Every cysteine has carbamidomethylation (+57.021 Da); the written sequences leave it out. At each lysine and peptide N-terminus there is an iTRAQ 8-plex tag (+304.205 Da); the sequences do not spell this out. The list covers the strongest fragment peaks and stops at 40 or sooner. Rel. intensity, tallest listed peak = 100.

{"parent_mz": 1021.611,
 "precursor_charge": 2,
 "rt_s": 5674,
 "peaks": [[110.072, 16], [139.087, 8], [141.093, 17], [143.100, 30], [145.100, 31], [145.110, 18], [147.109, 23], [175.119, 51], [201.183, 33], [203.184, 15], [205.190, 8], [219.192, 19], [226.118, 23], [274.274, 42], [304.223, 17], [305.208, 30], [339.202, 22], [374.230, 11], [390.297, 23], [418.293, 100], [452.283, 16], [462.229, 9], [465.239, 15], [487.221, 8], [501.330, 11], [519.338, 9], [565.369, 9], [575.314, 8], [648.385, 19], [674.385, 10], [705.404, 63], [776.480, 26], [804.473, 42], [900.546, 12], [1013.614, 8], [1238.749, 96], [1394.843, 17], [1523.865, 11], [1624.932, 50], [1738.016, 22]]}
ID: ITEGVPQLLIVLTADR
Chance of being right: 99%
Monoisotopic mass: 2041.2090 Da
Explained intensity: 63%
Cleavages seen: 10 of 15
Protein match: Collagen alpha-3(VI) chain (COL6A3, P12111)
Protein positions: 1128-1143
Measured neutral mass: 2041.207 Da
Marked peaks: 175.12 y(1), 226.12 PQ internal, 339.20 PQL internal, 390.30 a(1), 418.29 b(1), 452.28 PQLL internal, 462.23 y(4), 501.33 b(2)-H2O, 519.34 b(2), 565.37 PQLLI internal, 575.31 y(5), 648.39 b(3), 674.39 y(6), 705.40 b(4), 776.48 a(5), 804.47 b(5), 900.55 y(8), 1238.75 y(11), 1394.84 y(13), 1523.87 y(14), 1624.93 y(15)

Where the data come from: Species sampled: Homo sapiens. The study looks for proteins that differ in uterosacral ligament connective tissue between women with pelvic organ prolapse and control women. Tissue from four prolapse patients and four controls was labelled with iTRAQ, and the labelled samples were pooled and analysed together; candidates were checked by western blot. Sample conditions: material: uterosacral ligament connective tissue. Protein digestion was performed with trypsin. Recorded on Q Exactive.